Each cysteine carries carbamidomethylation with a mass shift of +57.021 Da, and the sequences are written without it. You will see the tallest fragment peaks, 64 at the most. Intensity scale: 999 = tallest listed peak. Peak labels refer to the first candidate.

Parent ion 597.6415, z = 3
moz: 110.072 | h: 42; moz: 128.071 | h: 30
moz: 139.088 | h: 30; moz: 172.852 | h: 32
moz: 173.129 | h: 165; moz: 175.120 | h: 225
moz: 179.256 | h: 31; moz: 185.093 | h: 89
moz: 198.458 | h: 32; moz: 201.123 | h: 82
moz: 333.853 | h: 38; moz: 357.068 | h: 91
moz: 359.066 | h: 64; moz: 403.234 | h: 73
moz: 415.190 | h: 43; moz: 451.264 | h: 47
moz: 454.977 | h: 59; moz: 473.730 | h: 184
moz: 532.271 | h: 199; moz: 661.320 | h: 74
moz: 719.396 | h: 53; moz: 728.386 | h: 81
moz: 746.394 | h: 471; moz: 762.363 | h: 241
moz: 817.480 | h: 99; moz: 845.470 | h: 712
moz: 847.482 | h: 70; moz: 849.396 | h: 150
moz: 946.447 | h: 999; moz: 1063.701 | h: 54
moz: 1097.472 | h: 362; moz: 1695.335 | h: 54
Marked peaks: 175.12 y1+ +R, 403.23 y3+ +ID, 532.27 y4+ +E, 661.32 y5+ +E, 762.36 y6+ +T, 849.40 y7+ +S, 946.45 y8+ +P, 473.73 y8++, 201.12 b2+ +SL, 451.26 b4+ +LH, 746.39 b7+ +GTH, 845.47 b8+ +V, 728.39 b7-H2O+, 173.13 a2+, 185.09 internal PS, 110.07 imm. H
Best match: SLLHGTHVPSTEEIDR (confidence 99%)
Precursor error: +3.8 ppm; Share of listed intensity explained: 77%; Cleavages seen: 10 of 15; Protein: Pre-mRNA-splicing factor SYF2 (SYF2, O95926); Organism: Homo sapiens; Measured neutral mass: 1789.903 Da; Order taken from the database: S1-L2, L3-H4, G5-H7, I14-D15

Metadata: The analysed material came from Homo sapiens. Tandem mass spectra were obtained by HCD.